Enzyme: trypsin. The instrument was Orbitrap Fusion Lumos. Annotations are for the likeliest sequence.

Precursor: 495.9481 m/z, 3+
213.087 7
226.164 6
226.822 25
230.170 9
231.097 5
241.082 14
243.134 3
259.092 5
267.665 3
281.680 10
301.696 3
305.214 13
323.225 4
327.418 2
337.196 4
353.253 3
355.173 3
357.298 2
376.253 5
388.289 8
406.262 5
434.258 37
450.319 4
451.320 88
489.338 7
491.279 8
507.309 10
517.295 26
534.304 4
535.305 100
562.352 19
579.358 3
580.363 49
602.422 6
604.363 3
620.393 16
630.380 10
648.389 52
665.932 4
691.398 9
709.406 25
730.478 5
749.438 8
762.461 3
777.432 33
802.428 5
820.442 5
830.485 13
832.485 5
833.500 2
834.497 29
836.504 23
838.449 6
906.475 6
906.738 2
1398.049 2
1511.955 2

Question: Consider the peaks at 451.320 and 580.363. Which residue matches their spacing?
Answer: The gap equals 129.043 and corresponds to glutamate (E), which has a residue mass of 129.043.

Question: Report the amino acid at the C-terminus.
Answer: It is lysine (K).

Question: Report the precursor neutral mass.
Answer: 1484.822 Da = 3 × (m/z − 1.00728).

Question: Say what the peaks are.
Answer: 451.320 [y1 +K[TMTpro]], 226.164 [y1++], 580.363 [y2 +E], 709.406 [y3 +E], 838.449 [y4 +E], 434.258 [b1 +[TMTpro]-E], 535.305 [b2 +T], 648.389 [b3 +L], 777.432 [b4 +E], 906.475 [b5 +E], 562.352 [y2-H2O], 281.680 [y2-H2O++], 691.398 [y3-H2O], 820.442 [y4-H2O], 517.295 [b2-H2O], 630.380 [b3-H2O], 406.262 [a1], 507.309 [a2], 620.393 [a3], 749.438 [a4], 231.097 [internal EE-CO], 241.082 [internal EE-H2O], 243.134 [internal LE], 259.092 [internal EE], 305.214 [tag ion]

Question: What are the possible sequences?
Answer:
- [TMTpro]-ETLEEEK[TMTpro], 99%

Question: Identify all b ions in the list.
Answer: b1, b2, b3, b4 and b5.